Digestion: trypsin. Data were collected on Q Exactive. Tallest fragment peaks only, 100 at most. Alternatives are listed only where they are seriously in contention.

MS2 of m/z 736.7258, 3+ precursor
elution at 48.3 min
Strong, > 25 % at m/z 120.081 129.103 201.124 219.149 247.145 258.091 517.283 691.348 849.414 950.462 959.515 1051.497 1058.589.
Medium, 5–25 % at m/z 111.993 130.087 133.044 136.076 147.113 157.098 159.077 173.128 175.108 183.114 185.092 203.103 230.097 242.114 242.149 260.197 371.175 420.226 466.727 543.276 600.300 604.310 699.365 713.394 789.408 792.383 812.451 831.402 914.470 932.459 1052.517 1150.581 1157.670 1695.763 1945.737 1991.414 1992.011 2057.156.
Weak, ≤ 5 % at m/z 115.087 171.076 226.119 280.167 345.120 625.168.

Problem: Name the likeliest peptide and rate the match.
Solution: VFLGDKEIGVVTTGTSSPC[Carbamidomethyl]LK (0.99)

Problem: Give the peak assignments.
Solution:
120.08 → imm F
129.10 → y1-H2O
130.09 → y1-NH3
133.04 → imm C(cam)
147.11 → y1
157.10 → int. GV
159.08 → int. TG
173.13 → int. VT-CO
175.11 → int. TT-CO
183.11 → int. VT-H2O
185.09 → int. SP
201.12 → int. VT
203.10 → int. TT
219.15 → a2
230.10 → int. PC[Carbamidomethyl]-CO
247.15 → b2
258.09 → int. PC[Carbamidomethyl]
260.20 → y2
345.12 → int. SPC[Carbamidomethyl]
371.18 → int. PC[Carbamidomethyl]L
420.23 → y3
466.73 → y9-H2O(2+)
517.28 → y4
604.31 → y5
691.35 → y6
789.41 → b7
792.38 → y7
831.40 → y8-H2O
849.41 → y8
932.46 → y9-H2O
950.46 → y9
959.52 → b9
1051.50 → y10
1058.59 → b10
1150.58 → y11
1157.67 → b11

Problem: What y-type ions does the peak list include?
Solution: y1, y2, y3, y4, y5, y6, y7, y8, y9, y10 and y11.

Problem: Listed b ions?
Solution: b2, b7, b9, b10 and b11.

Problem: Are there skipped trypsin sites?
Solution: 1: after K6.